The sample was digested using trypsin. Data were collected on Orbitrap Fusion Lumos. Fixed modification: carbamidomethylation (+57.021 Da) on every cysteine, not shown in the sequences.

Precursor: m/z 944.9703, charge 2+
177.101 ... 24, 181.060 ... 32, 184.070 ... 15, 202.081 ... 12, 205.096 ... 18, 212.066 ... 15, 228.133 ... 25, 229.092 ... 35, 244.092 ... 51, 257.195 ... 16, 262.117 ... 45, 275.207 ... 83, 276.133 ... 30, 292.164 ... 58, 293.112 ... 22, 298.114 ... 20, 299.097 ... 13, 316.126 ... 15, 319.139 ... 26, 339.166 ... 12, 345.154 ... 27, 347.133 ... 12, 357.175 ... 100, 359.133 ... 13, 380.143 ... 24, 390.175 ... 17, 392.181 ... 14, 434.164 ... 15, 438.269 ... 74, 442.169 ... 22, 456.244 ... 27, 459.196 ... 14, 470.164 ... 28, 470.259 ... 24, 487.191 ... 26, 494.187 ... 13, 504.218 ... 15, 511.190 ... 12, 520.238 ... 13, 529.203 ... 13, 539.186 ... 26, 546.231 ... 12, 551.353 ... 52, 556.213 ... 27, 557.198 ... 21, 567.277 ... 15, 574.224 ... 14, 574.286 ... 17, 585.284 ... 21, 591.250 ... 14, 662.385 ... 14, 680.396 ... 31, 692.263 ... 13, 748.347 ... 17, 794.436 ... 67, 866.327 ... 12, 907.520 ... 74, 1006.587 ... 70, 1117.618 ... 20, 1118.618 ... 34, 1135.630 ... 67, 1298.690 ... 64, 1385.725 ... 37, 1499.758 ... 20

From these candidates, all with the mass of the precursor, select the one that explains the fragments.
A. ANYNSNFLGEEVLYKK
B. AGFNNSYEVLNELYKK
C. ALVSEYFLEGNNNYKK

Chosen: B (AGFNNSYEVLNELYKK). Matches among the b and y ions: 3 for A, 15 for B and 2 for C.

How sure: 99%
Ions assigned: internal-LNE 357.175, y2 275.207, y7 907.520, y3 438.269, y8 1006.587, y6 794.436, y9 1135.630, y10 1298.690, internal-YK 292.164, y4 551.353, internal-NE 244.092, internal-FN 262.117, y11 1385.725, internal-NN 229.092, y5 680.396, b3 276.133, internal-EVLN 456.244, b5-NH3 487.191, internal-GFN 319.139, internal-LN 228.133, internal-SYE 380.143, internal-LNEL 470.259, internal-GF-CO 177.101, internal-YE 293.112, y9-H2O 1117.618, y12 1499.758, internal-NNS-H2O 298.114, internal-GF 205.096, b4 390.175, y2-H2O 257.195, internal-NNS 316.126, b5 504.218, internal-NS-H2O 184.070, y5-H2O 662.385, b6-NH3 574.224, b6 591.250, internal-YEV 392.181, internal-NSYE 494.187, internal-NELY 520.238, internal-LNE-H2O 339.166, b8-NH3 866.327, internal-NS 202.081